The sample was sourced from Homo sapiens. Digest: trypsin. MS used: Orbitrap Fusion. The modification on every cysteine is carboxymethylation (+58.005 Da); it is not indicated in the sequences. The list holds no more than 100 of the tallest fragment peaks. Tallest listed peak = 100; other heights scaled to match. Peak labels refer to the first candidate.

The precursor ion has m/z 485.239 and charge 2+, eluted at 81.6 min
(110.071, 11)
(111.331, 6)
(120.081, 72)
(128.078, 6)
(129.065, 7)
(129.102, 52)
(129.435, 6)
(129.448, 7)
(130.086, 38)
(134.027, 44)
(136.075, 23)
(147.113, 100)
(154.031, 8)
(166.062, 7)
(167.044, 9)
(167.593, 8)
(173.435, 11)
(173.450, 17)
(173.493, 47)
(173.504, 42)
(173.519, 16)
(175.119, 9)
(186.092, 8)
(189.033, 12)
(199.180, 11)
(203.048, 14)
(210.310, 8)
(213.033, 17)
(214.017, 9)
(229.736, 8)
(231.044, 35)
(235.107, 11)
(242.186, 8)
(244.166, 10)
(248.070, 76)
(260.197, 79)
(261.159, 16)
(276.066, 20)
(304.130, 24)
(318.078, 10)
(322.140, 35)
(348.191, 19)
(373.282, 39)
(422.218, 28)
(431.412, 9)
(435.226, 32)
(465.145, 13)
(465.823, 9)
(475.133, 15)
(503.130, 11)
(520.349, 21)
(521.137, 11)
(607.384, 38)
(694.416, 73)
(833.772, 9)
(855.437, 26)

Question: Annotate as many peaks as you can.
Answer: 147.113 (y1), 260.197 (y2), 373.282 (y3), 520.349 (y4), 607.384 (y5), 694.416 (y6), 855.437 (y7), 276.066 (b2), 129.102 (y1-H2O), 130.086 (y1-NH3), 242.186 (y2-H2O), 248.070 (a2), 235.107 (int SF), 261.159 (int FL), 304.130 (int SSF-H2O), 322.140 (int SSF), 348.191 (int SFL), 435.226 (int SSFL), 120.081 (imm F)

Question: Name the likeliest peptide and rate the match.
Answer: NCSSFLIK
Match probability: 0.99

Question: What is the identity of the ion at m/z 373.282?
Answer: The signal at m/z 373.282 corresponds to y3, namely the last 3 residues (LIK), charge 1+.

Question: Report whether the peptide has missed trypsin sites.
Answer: None were missed.

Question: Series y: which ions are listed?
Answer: y1, y2, y3, y4, y5, y6 and y7.